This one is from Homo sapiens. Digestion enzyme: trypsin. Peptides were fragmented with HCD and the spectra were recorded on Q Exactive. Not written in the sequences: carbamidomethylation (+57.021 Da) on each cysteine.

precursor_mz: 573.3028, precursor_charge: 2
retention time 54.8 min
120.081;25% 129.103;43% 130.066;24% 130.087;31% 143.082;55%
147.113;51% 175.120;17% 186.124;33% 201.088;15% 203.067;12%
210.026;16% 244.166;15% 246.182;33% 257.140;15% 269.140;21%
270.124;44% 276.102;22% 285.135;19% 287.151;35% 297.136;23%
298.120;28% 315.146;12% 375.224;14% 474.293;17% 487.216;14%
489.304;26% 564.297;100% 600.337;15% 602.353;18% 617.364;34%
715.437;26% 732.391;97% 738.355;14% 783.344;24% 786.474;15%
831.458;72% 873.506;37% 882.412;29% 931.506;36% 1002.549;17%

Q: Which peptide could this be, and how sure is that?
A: {"QWVDQSGVVK": "99%"}

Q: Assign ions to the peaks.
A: 147.113 (y(1)) | 246.182 (y(2)) | 489.304 (y(5)) | 617.364 (y(6)) | 732.391 (y(7)) | 831.458 (y(8)) | 315.146 (b(2)) | 129.103 (y(1)-H2O) | 130.087 (y(1)-NH3) | 600.337 (y(6)-NH3) | 297.136 (b(2)-H2O) | 298.120 (b(2)-NH3) | 783.344 (b(7)-H2O) | 882.412 (b(8)-H2O) | 287.151 (a(2)) | 564.297 (parent-H2O^2)

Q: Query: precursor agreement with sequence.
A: A theoretical m/z of 573.3011 puts the error at +2.9 ppm.

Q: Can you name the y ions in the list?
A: y1, y2, y5, y6, y7 and y8.

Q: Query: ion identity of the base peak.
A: m/z 564.297 = parent-H2O^2; the whole peptide after loss of water.

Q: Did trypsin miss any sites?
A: Count: 0.